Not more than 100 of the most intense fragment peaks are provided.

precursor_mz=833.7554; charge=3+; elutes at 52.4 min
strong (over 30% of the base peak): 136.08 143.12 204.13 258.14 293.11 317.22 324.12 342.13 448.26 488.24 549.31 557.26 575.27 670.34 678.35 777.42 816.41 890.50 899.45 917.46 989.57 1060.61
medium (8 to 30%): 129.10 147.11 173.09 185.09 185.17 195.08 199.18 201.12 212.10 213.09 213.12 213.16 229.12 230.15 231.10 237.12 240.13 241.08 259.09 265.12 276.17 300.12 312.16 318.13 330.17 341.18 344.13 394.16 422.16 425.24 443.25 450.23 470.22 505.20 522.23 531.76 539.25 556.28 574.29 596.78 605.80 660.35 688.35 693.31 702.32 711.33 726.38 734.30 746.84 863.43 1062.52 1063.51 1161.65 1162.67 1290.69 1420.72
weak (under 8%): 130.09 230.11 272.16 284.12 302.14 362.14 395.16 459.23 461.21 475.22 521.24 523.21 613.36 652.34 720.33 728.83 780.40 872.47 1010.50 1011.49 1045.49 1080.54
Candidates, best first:
  [Carbamidomethyl]-ISTESIQTYEETAVIVETMIGK: 0.75
Annotated peaks: 890.50 = y(8), 143.12 = a(1), 777.42 = y(7), 136.08 = imm(Y), 670.34 = b(6)-H2O, 557.26 = b(5)-H2O, 989.57 = y(9), 678.35 = y(6), 204.13 = y(2), 317.22 = y(3), 917.46 = b(8), 899.45 = b(8)-H2O, 258.14 = b(2), 488.24 = b(4), 575.27 = b(5), 549.31 = y(5), 1060.61 = y(10), 448.26 = y(4), 816.41 = b(7), 293.11 = internal YE, 213.09 = internal TE-H2O, 470.22 = b(4)-H2O, 230.15 = a(2), 185.17 = internal VI-CO, 259.09 = internal EE, 237.12 = internal TY-CO, 265.12 = internal TY, 129.10 = y(1)-H2O, 1161.65 = y(11), 341.18 = b(3)-H2O, 213.16 = internal VI, 330.17 = internal ESI, 241.08 = internal EE-H2O, 312.16 = internal ESI-H2O, 688.35 = b(6), 1290.69 = y(12), 212.10 = internal QT-H2O, 344.13 = internal ETM-H2O, 231.10 = internal TE, 443.25 = internal IVET, 229.12 = internal VE, 201.12 = internal SI, 173.09 = internal TA, 422.16 = internal YEE, 147.11 = y(1), 394.16 = internal TYE, 300.12 = internal STE-H2O, 240.13 = b(2)-H2O, 318.13 = internal STE, 272.16 = internal TAV, 130.09 = y(1)-NH3, 461.21 = internal VETM, 284.12 = internal ETA-H2O, 302.14 = internal ETA, 523.21 = internal TYEE, 362.14 = internal ETM, 475.22 = internal ETMI, 230.11 = internal QT

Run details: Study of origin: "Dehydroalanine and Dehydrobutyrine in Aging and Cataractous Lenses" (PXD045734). Material from Homo sapiens was analysed. Sample conditions: material: lens fiber cells; extract: urea-insoluble fraction. Digestion of the proteins employed trypsin. Recorded with HCD fragmentation (instrument: Q Exactive).